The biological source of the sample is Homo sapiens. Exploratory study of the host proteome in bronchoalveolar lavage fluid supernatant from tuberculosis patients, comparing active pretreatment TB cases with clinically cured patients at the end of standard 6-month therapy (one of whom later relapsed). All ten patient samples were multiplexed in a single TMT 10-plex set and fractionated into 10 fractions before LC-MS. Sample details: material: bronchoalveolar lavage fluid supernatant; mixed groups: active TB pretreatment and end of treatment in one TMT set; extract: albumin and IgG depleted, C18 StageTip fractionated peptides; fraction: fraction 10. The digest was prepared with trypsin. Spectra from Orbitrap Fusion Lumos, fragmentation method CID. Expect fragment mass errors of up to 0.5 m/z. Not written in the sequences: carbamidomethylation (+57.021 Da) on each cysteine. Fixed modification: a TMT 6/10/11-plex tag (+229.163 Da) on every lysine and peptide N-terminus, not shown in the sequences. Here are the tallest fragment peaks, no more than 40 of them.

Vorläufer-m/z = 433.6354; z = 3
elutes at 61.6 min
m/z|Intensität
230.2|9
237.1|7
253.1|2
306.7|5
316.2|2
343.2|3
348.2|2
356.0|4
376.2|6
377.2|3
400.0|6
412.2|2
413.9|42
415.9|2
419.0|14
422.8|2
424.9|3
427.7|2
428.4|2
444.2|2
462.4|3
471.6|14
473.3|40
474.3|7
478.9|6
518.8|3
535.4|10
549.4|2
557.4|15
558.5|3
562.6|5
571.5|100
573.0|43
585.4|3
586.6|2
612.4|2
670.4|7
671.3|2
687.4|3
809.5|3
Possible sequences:
* LTLLRPK | 0.99
Modified residues: only the fixed ones
Formula: C55[13C]8H113N13[15N]2O13
Precursor mass error: -0.6 ppm
Intensity explained: 38%
Protein match: Mucin-16 (MUC16, Q8WXI7)
Protein positions: 13533-13539
Observed mass: 1297.884 Da
Peak labels: 237.1 (y2^2) | 343.2 (b1) | 376.2 (y1) | 413.9 (b5^2) | 428.4 (y5^2) | 444.2 (b2) | 462.4 (b6^2) | 473.3 (y2) | 474.3 (y2+i) | 478.9 (y6^2) | 557.4 (b3) | 558.5 (b3+i) | 670.4 (b4) | 671.3 (b4+i) | 809.5 (b5-17)